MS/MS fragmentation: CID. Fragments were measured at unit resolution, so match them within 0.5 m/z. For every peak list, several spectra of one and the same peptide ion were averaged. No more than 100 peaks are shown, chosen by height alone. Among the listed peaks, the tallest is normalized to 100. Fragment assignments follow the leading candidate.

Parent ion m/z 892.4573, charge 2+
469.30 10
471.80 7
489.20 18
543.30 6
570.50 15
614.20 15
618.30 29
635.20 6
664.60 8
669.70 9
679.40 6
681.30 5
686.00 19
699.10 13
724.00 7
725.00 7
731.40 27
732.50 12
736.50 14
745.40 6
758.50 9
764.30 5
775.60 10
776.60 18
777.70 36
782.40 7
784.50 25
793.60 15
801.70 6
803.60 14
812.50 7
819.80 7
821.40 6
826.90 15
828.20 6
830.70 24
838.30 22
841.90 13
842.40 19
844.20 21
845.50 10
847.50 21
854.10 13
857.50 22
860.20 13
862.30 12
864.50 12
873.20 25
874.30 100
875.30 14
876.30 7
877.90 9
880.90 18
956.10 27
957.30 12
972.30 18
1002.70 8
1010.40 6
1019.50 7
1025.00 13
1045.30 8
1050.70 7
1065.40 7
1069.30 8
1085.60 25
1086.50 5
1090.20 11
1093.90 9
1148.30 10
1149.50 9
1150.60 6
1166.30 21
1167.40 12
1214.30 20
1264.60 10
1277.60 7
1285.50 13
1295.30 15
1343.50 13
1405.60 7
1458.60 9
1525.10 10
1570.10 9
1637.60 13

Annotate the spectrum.
489.20 = y4, 618.30 = y5, 731.40 = y6, 844.20 = y7, 972.30 = y8, 1085.60 = y9, 543.30 = y9²⁺, 1343.50 = y11, 841.90 = y14²⁺, 699.10 = b6, 1166.30 = b10, 1637.60 = b14, 681.30 = b6-H2O, 1277.60 = b11-H2O, 732.50 = y6 13C, 1086.50 = y9 13C, 1167.40 = b10 13C

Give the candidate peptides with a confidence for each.
TPQNEELQLLENDLK (confidence 99%)

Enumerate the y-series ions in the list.
y4, y5, y6, y7, y8, y9, y11 and y14.

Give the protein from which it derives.
Splicing factor spf30 (spf30, O94519), residues 22 to 36.